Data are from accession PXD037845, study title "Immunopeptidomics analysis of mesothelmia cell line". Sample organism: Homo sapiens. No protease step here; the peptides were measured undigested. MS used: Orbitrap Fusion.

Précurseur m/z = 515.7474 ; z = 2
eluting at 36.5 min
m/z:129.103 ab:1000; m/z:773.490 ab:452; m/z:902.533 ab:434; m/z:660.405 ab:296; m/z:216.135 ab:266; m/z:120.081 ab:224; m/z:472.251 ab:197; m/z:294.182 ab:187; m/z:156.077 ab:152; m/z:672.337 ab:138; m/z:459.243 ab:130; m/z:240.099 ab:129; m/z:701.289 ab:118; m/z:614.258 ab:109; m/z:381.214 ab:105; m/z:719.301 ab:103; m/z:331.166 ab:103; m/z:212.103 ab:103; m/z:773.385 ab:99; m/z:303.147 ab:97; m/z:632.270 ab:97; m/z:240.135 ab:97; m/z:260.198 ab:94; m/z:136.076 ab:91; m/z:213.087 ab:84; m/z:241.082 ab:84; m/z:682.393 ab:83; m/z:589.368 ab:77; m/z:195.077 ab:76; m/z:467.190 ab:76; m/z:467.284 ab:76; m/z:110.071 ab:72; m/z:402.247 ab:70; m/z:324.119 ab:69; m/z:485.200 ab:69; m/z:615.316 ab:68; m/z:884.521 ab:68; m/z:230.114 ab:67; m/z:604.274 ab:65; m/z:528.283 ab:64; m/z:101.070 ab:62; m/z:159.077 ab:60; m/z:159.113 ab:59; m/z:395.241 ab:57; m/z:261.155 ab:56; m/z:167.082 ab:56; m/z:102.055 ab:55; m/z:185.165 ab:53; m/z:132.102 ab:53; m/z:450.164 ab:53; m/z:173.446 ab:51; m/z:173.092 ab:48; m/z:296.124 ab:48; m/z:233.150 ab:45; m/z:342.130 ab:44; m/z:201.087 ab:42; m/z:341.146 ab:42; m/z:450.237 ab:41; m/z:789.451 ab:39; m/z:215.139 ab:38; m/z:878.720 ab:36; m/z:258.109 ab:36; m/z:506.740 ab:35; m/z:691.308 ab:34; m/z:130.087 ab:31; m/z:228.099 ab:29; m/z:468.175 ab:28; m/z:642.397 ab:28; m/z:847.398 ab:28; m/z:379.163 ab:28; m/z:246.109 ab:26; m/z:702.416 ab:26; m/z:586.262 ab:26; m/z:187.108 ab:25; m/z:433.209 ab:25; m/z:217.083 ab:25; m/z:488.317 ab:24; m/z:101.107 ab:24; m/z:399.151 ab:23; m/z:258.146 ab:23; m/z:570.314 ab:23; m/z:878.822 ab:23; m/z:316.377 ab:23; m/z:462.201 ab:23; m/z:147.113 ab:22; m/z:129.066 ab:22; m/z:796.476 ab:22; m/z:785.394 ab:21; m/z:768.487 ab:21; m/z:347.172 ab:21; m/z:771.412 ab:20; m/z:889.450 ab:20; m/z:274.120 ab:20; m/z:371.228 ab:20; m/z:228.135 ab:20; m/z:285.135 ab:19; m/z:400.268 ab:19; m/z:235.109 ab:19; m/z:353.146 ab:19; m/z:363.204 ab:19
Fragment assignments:
ion	m/z
y2	294.182
y3	381.214
y4	528.283
y5	615.316
y6	672.337
y7	773.385
b2	258.109
b8 2+	433.209
y3-H2O	363.204
b2-H2O	240.099
b2-NH3	241.082
b3-H2O	341.146
b3-NH3	342.130
b4-NH3	399.151
b5-H2O	485.200
b6-H2O	632.270
b7-H2O	719.301
b8-H2O	847.398
a1	101.070
a2	230.114
a3	331.166
parent-H2O 2+	506.740
internal-TGS-H2O	228.099
internal-TGS	246.109
internal-GSFS	379.163
internal-SFSK	450.237
immonium K	101.107
immonium E	102.055
immonium F	120.081
Candidate: QETGSFSKF
Assignment confidence: 99%
Modifications: none; Formula: C46H67N11O16; Calculated mass: 1029.4767 Da; Error: +3.4 ppm; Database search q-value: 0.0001; Neutral mass: 1029.480 Da; Residues whose order the peaks leave open: Q1-E2